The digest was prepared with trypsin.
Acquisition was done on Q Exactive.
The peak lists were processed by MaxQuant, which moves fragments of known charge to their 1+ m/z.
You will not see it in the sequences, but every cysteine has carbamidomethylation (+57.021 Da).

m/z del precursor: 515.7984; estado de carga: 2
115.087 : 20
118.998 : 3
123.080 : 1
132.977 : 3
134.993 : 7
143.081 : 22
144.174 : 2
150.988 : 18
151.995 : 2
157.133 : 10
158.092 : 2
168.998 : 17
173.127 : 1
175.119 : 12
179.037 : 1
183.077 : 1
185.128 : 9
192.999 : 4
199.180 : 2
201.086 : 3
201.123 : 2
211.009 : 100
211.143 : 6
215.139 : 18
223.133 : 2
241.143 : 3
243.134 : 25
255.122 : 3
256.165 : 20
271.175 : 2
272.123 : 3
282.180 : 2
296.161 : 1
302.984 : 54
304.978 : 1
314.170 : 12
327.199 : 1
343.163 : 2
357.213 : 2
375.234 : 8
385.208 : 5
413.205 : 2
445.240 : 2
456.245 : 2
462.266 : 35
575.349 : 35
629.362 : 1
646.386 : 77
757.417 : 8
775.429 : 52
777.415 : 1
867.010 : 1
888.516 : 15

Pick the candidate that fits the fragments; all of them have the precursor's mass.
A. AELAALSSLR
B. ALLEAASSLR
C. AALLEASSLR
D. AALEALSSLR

Best fit: D
Number of matched b and y ions: 9 for A, 4 for B, 7 for C and 11 for D.

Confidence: confident
Identified fragments: 115.09 (a2) | 143.08 (b2) | 157.13 (internal AL-CO) | 158.09 (y1-NH3) | 173.13 (internal LS-CO) | 175.12 (y1) | 183.08 (internal EA-H2O) | 185.13 (internal AL) | 201.09 (internal EA) | 201.12 (internal LS) | 215.14 (internal LE-CO) | 243.13 (internal LE) | 256.17 (b3) | 271.18 (y2-NH3) | 296.16 (internal ALE-H2O) | 314.17 (internal ALE) | 357.21 (a4) | 375.23 (y3) | 385.21 (b4) | 445.24 (y4-NH3) | 456.25 (b5) | 462.27 (y4) | 575.35 (y5) | 629.36 (y6-NH3) | 646.39 (y6) | 757.42 (y7-H2O) | 775.43 (y7) | 888.52 (y8)